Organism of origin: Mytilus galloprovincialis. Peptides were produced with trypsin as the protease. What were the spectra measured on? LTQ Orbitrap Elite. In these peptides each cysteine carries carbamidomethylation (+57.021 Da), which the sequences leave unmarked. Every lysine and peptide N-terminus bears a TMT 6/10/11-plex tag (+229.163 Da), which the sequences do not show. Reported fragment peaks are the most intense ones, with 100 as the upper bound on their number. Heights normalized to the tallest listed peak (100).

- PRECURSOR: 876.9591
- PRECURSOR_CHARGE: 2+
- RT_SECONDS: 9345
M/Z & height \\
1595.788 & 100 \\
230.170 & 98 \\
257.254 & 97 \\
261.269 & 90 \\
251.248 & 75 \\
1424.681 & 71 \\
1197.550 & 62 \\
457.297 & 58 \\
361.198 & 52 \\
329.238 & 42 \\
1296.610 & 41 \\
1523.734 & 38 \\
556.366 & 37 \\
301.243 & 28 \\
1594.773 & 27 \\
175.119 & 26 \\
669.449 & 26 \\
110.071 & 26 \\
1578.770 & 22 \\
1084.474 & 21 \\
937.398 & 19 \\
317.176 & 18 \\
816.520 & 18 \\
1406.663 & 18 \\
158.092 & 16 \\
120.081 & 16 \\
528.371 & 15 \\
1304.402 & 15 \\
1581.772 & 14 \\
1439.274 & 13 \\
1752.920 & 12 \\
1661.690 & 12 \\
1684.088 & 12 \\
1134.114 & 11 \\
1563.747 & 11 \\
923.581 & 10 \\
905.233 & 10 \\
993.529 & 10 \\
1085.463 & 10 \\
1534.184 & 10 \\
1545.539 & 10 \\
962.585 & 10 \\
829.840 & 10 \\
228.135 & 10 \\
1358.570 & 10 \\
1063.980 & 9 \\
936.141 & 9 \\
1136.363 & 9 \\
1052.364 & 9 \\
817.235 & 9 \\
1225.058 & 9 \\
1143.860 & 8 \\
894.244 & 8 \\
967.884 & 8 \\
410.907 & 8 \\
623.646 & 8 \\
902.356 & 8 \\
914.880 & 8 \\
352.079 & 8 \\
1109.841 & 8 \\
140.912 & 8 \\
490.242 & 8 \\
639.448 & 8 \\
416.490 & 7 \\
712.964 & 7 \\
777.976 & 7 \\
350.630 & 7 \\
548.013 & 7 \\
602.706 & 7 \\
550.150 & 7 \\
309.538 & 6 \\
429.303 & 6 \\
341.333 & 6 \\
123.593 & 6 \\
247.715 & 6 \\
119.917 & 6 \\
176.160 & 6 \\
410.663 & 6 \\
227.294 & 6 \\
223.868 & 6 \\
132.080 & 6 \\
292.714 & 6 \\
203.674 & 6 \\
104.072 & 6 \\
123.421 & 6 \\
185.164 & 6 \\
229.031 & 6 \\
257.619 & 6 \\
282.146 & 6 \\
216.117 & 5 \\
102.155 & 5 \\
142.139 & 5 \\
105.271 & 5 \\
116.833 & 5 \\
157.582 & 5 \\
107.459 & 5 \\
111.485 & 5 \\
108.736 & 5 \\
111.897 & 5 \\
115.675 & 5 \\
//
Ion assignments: 175.12 y1; 361.20 y2; 490.24 y3; 937.40 y8; 1084.47 y9; 1197.55 y10; 1296.61 y11; 1424.68 y12; 329.24 b1; 457.30 b2; 556.37 b3; 669.45 b4; 816.52 b5; 158.09 y1-NH3; 1406.66 y12-H2O; 301.24 a1; 429.30 a2; 528.37 a3; 1752.92 precursor; 120.08 imm F; 230.17 intact tag
Possible peptides:
1) VQVLFSSSGEEWR - 0.99
Calculated mass: 1751.9045 Da; Matched intensity: 40%; Cleavages seen: 8 of 12; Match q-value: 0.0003; From protein: Vacuolar protein sorting-associated protein 13A/C (MGAL_10B070249, A0A8B6GML2); Protein positions: 728-740; Order not fixed by the main ion series: S6-E10